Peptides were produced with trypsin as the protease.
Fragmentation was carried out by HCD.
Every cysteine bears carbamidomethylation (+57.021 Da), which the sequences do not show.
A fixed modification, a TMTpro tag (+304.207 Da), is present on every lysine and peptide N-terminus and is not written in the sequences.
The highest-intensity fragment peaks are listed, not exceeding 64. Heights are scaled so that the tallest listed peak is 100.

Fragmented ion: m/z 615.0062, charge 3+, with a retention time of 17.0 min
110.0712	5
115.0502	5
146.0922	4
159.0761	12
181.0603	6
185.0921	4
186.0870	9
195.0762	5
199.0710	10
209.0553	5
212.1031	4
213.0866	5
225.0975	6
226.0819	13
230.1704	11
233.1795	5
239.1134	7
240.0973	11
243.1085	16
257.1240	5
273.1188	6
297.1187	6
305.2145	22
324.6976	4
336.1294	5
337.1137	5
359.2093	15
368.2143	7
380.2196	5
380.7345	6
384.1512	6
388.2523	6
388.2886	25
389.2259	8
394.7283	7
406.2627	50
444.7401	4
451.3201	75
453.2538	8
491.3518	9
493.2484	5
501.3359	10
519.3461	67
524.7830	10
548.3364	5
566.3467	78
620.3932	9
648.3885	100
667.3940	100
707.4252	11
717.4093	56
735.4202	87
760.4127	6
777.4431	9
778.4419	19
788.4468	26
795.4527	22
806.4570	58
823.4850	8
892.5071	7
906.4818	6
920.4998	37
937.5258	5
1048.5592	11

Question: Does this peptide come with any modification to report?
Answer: The answer is no.

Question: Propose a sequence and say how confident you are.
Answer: {"TIESANQQTDK": 0.99}

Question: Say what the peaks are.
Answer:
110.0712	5 [none]
115.0502	5 [none]
146.0922	4 [none]
159.0761	12 [internal-SA]
181.0603	6 [none]
185.0921	4 [none]
186.0870	9 [internal-AN]
195.0762	5 [none]
199.0710	10 [none]
209.0553	5 [none]
212.1031	4 [none]
213.0866	5 [none]
225.0975	6 [none]
226.0819	13 [none]
230.1704	11 [none]
233.1795	5 [none]
239.1134	7 [none]
240.0973	11 [none]
243.1085	16 [internal-NQ]
257.1240	5 [internal-QQ]
273.1188	6 [internal-SAN]
297.1187	6 [none]
305.2145	22 [intact tag]
324.6976	4 [none]
336.1294	5 [none]
337.1137	5 [none]
359.2093	15 [none]
368.2143	7 [none]
380.2196	5 [none]
380.7345	6 [none]
384.1512	6 [none]
388.2523	6 [none]
388.2886	25 [none]
389.2259	8 [y4-H2O++]
394.7283	7 [none]
406.2627	50 [b1]
444.7401	4 [none]
451.3201	75 [y1]
453.2538	8 [y5-H2O++]
491.3518	9 [a2]
493.2484	5 [none]
501.3359	10 [b2-H2O]
519.3461	67 [b2]
524.7830	10 [none]
548.3364	5 [y2-H2O]
566.3467	78 [y2]
620.3932	9 [a3]
648.3885	100 [b3]
667.3940	100 [y3]
707.4252	11 [a4]
717.4093	56 [b4-H2O]
735.4202	87 [b4]
760.4127	6 [none]
777.4431	9 [y4-H2O]
778.4419	19 [none]
788.4468	26 [b5-H2O]
795.4527	22 [y4]
806.4570	58 [b5]
823.4850	8 [none]
892.5071	7 [a6]
906.4818	6 [y5-NH3]
920.4998	37 [b6]
937.5258	5 [none]
1048.5592	11 [b7]

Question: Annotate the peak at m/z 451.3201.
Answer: The m/z 451.3201 peak is y1, meaning the last residue (K), charge 1+.

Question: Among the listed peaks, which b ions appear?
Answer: b1, b2, b3, b4, b5, b6 and b7.

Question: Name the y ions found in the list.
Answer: y1, y2, y3 and y4.